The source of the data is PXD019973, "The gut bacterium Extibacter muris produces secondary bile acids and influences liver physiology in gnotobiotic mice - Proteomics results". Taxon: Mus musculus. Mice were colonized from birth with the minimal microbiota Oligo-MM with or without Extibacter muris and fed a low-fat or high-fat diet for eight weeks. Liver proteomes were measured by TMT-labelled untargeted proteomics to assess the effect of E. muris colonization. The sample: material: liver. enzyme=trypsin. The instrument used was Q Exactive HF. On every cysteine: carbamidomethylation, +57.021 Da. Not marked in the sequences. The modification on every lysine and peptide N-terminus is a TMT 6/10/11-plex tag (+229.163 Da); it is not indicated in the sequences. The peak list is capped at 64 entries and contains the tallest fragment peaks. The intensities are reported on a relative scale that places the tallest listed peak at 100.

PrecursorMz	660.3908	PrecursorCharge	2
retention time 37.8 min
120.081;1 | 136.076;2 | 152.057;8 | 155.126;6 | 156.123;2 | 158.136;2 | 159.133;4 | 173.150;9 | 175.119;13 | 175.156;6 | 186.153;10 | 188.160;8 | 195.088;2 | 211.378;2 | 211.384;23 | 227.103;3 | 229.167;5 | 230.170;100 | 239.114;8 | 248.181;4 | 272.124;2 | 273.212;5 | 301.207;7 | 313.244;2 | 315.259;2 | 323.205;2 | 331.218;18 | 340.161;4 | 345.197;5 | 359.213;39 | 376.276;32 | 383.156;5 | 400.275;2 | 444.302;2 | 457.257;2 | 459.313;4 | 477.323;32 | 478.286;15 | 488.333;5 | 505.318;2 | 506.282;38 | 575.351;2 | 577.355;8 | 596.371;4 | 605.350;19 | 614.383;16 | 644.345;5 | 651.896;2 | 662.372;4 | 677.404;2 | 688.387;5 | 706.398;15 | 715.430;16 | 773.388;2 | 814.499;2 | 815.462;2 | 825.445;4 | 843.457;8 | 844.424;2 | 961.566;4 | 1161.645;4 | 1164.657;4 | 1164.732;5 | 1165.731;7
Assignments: {"y1": 376.276, "y2": 477.323, "y3": 614.383, "y4": 715.430, "y5": 814.499, "y6": 961.566, "b1": 359.213, "b2": 506.282, "b3": 605.350, "b4": 706.398, "b5": 843.457, "y2-H2O": 459.313, "y3-H2O": 596.371, "b4-H2O": 688.387, "b5-H2O": 825.445, "a1": 331.218, "a2": 478.286, "a3": 577.355, "a5": 815.462, "int(TH)": 239.114, "int(THT)": 340.161, "imm F": 120.081, "intact tag": 230.170}
Putative peptide: EFVTHTK - 99%
PTMs: only the fixed ones; Error: +1.5 ppm; Matched intensity: 68%; Species: Mus musculus
Looks chimeric with: AVEDEATK/2 at m/z 660.87, with b2 400.275, b4 644.345, y4 677.404, b5 773.388, b6 844.424